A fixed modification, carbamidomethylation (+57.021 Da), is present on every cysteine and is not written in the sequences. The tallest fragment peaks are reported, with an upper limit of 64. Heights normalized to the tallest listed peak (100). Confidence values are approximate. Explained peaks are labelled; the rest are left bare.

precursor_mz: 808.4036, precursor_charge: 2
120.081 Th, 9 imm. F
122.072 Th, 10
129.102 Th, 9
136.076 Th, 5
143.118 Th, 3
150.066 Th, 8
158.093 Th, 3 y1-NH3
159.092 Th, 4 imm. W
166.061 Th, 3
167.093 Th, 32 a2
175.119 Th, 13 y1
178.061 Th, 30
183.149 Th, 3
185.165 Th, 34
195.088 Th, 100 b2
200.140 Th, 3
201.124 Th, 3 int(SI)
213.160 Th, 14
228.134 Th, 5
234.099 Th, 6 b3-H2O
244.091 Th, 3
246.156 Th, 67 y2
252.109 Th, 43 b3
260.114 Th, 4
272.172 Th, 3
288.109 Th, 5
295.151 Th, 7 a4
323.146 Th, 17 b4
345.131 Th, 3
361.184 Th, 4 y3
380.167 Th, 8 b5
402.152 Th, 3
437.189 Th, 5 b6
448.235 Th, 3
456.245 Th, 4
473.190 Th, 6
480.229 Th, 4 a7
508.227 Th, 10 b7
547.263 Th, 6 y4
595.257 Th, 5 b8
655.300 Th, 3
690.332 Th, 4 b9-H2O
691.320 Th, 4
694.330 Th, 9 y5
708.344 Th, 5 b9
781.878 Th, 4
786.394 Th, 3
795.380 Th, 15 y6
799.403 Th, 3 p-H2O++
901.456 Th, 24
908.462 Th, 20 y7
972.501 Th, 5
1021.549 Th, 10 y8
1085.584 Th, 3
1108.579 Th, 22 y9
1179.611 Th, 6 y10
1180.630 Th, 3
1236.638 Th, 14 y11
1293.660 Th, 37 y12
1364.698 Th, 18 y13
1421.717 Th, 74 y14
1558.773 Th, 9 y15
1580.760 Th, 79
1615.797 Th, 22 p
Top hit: GHGAGGASILTFWDAR
Probability: 99%
Mods: none; Chemical formula: C72H106N22O21; Calculated mass: 1614.7903 Da; Mass error: +1.5 ppm; Intensity explained: 68%; Bond coverage: 15 of 15; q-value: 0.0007; Protein match: Alpha-amylase 1 (Amy1, P00687); Residues: 319-334; Measured neutral mass: 1614.793 Da; Order not fixed by the main ion series: none

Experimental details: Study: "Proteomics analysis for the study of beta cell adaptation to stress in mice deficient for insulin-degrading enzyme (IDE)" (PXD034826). Taxon: Mus musculus. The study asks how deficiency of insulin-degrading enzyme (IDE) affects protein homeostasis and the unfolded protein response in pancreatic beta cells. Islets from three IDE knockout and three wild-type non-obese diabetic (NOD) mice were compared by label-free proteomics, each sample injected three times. Enzyme used for proteolysis: trypsin. Instrument used: timsTOF. Fragments with a clear isotope pattern were recalculated as singly charged ions.